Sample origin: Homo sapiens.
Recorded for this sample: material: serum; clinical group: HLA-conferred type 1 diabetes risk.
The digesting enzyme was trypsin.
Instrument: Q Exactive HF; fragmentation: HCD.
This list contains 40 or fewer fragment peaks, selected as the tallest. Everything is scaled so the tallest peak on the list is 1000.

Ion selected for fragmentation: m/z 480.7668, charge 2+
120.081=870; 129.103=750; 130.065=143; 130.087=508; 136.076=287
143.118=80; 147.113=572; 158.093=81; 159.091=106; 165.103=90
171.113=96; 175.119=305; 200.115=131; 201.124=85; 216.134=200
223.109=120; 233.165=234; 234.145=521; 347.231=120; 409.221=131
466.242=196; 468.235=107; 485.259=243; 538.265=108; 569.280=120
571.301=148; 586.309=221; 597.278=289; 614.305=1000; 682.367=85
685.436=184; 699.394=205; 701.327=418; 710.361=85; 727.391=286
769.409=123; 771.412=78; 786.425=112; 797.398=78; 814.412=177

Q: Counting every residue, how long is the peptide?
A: 7 amino acid residues.

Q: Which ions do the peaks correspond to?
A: 147.113 y1 +K, 234.145 y2 +S, 347.231 y3 +L, 200.115 b1 +[+43.0058]-R, 485.259 b3 +VW, 614.305 b4 +E, 727.391 b5 +L, 129.103 y1-18, 130.087 y1-17, 216.134 y2-18, 468.235 b3-17, 597.278 b4-17, 710.361 b5-17, 797.398 b6-17, 586.309 a4, 699.394 a5, 201.124 int(LS), 159.091 imm(W)

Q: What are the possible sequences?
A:
1. [+43.0058]-RVWELSK - highly likely, 90%

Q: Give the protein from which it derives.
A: Antithrombin-III (SERPINC1, P01008), residues 79 to 85; number of other genes with the same peptide: 1.

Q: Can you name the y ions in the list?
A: y1, y2 and y3.